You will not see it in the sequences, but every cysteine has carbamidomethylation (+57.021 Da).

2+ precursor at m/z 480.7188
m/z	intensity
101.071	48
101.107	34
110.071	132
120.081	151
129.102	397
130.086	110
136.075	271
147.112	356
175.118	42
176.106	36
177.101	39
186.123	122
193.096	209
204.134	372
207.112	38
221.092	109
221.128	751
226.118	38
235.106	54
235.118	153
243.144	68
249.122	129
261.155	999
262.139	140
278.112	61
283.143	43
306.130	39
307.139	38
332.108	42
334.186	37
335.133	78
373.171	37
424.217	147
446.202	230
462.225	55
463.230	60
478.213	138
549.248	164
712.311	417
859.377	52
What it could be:
1. TFYASEDK (99%)
Formula: C43H61N9O16 | Error: -0.6 ppm | Bond coverage: 6 of 7 | Residues whose order the peaks leave open: S5-E6
Matched peaks: K immonium at 101.107, F immonium at 120.081, y1-18 at 129.102, y1-17 at 130.086, Y immonium at 136.075, y1 at 147.112, int(YA-28) at 207.112, a2 at 221.128, int(YA) at 235.106, b2 at 249.122, y2 at 262.139, int(SED) at 332.108, y3-18 at 373.171, y4 at 478.213, y5 at 549.248, y6 at 712.311, y7 at 859.377

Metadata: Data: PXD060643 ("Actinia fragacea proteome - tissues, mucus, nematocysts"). The sample analysed here came from Actinia fragacea. Peptides were generated by digestion with trypsin. Acquisition instrument: Q Exactive HF.